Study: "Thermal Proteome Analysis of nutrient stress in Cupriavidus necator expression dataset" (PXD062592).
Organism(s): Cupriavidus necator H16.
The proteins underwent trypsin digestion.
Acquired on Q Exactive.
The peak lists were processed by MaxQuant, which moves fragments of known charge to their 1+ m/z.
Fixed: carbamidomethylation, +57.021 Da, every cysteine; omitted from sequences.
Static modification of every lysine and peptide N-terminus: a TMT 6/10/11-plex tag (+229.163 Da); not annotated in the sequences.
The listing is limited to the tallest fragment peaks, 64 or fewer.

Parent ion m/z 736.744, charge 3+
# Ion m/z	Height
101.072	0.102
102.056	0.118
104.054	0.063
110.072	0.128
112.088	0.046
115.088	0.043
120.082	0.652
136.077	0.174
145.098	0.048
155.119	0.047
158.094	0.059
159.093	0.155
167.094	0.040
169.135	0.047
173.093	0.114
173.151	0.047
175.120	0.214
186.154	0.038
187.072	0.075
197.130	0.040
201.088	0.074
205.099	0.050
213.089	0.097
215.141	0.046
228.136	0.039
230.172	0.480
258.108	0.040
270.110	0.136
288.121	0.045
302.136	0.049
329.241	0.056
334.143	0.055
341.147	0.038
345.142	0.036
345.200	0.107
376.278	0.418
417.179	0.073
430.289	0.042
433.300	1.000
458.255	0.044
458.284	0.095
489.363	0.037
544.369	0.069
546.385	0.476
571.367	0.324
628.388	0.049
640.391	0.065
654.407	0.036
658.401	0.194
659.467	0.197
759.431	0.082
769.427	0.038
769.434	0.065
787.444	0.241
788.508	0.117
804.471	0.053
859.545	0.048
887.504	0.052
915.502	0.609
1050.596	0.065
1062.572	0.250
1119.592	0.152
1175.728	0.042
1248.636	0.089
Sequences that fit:
* DILSEQFGETAELLGK (very high)
Modifications: only the fixed ones
Calculated mass: 2207.2091 Da
Explained intensity: 76%
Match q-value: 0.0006
Order taken from the database: none
What each peak is: 376.278 [y1], 433.300 [y2], 546.385 [y3], 659.467 [y4], 788.508 [y5], 859.545 [y6], 345.200 [b1], 458.284 [b2], 571.367 [b3], 658.401 [b4], 787.444 [b5], 915.502 [b6], 1062.572 [b7], 1119.592 [b8], 1248.636 [b9], 640.391 [b4-18], 769.427 [b5-18], 430.289 [a2], 887.504 [a6], 145.098 [int. TA-28], 173.093 [int. TA], 187.072 [int. GE], 201.088 [int. AE], 205.099 [int. FG], 258.108 [int. EQ], 270.110 [int. GET-18], 288.121 [int. GET], 302.136 [int. ETA], 334.143 [int. FGE], 345.142 [int. SEQ], 101.072 [immonium Q], 102.056 [immonium E], 120.082 [immonium F], 230.172 [cleaved tag]